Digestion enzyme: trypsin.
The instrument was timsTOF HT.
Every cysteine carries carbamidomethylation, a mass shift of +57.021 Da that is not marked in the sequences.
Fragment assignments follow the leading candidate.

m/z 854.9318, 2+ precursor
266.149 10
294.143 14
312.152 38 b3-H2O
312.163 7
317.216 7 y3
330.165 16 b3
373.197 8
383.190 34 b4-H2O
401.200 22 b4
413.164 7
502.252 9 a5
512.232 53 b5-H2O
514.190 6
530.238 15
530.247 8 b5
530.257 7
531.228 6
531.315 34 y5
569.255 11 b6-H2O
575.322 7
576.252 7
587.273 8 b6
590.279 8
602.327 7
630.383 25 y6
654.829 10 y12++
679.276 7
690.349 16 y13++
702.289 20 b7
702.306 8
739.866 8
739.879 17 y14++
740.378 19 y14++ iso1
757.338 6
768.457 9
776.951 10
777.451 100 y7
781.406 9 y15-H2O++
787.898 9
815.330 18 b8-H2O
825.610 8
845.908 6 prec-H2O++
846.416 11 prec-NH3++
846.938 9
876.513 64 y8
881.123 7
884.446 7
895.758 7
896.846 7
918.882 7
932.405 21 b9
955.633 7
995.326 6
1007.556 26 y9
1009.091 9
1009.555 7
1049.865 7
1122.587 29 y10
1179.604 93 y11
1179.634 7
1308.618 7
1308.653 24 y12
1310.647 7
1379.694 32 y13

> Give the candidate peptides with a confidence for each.
ETVAEGDMVFVDVLGK
ID confidence: very high
Next best: none found

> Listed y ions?
y3, y5, y6, y7, y8, y9, y10, y11, y12, y13 and y14.

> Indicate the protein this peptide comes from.
peptidylprolyl isomerase (NEF87_003691, A0ABY6HVI2), residues 42 to 57.

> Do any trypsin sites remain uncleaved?
None.